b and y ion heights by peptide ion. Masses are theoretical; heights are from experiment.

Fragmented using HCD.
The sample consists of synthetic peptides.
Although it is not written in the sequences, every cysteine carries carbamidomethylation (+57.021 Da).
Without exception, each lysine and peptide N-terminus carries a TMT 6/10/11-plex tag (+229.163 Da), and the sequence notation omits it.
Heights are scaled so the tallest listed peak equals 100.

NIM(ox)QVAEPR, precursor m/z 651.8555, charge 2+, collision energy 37
175.12;14 "y1"
272.17;100 "y2"
344.21;20 "b1"
401.21;1 "y3"
457.30;14 "b2"
472.25;3 "y4"
571.32;3 "y5"
604.33;3 "b3"
699.38;5 "y6"
732.39;7 "b4"
831.46;4 "b5"
846.41;1 "y7"
902.50;4 "b6"
959.50;1 "y8"
1031.54;9 "b7"

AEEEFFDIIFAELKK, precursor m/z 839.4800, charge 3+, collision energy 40
301.21;18 "b1"
367.27;3 "y2++"
376.28;32 "y1"
423.81;13 "y3++"
430.25;22 "b2"
488.33;5 "y4++"
523.85;8 "y5++"
559.29;22 "b3"
597.39;5 "y6++"
653.93;4 "y7++"
688.34;51 "b4"
733.53;14 "y2"
835.40;43 "b5"
846.62;12 "y3"
975.66;14 "y4"
982.47;9 "b6"
1046.70;17 "y5"
1097.50;100 "b7"
1193.77;30 "y6"
1210.58;23 "b8"
1306.85;11 "y7"
1323.67;10 "b9"

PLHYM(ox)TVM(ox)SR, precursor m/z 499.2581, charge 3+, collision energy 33
175.12;22 "y1"
262.15;7 "y2"
289.19;93 "b3++"
370.72;46 "b4++"
409.19;11 "y3"
440.31;91 "b2"
444.24;30 "b5++"
460.20;9 "y7++"
494.76;13 "b6++"
508.25;13 "y4"
528.73;7 "y8++"
544.29;7 "b7++"
577.37;100 "b3"
609.30;37 "y5"
740.43;4 "b4"
756.34;15 "y6"
919.40;4 "y7"

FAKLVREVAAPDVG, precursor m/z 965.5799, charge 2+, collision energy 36
175.11;2 "y2"
290.13;1 "y3"
377.24;9 "b1"
387.19;19 "y4"
448.28;5 "b2"
458.22;4 "y5"
651.92;14 "b7++"
701.45;18 "b8++"
736.97;36 "b9++"
741.95;1 "y12++"
772.49;35 "b10++"
805.53;6 "b3"
821.02;5 "b11++"
878.53;100 "b12++"
913.47;3 "y9"
918.62;4 "b4"
928.06;9 "b13++"
1012.54;3 "y10"
1017.69;2 "b5"
1125.63;2 "y11"
1401.90;2 "b8"
1472.94;2 "b9"
1482.88;2 "y12"
1543.97;7 "b10"
1553.92;4 "y13"

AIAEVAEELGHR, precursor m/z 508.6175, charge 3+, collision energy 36
175.12;15 "y1"
185.10;1 "y3++"
241.65;3 "y4++"
301.21;6 "b1"
306.17;1 "y5++"
312.18;4 "y2"
369.20;29 "y3"
370.69;2 "y6++"
406.21;4 "y7++"
414.29;16 "b2"
482.28;27 "y4"
485.33;28 "b3"
611.33;27 "y5"
612.32;8 "y11++"
614.37;100 "b4"
713.44;29 "b5"
740.37;26 "y6"
784.48;12 "b6"
811.41;24 "y7"
910.47;3 "y8"
913.52;4 "b7"
1042.56;2 "b8"

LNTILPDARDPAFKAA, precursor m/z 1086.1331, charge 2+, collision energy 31
588.34;40 "y9++"
671.43;40 "b4"
784.51;60 "b5"
833.51;100 "y6"
996.59;60 "b7"
1006.09;20 "b14++"
1175.67;80 "y9"
1338.76;60 "b10"
1387.75;20 "y11"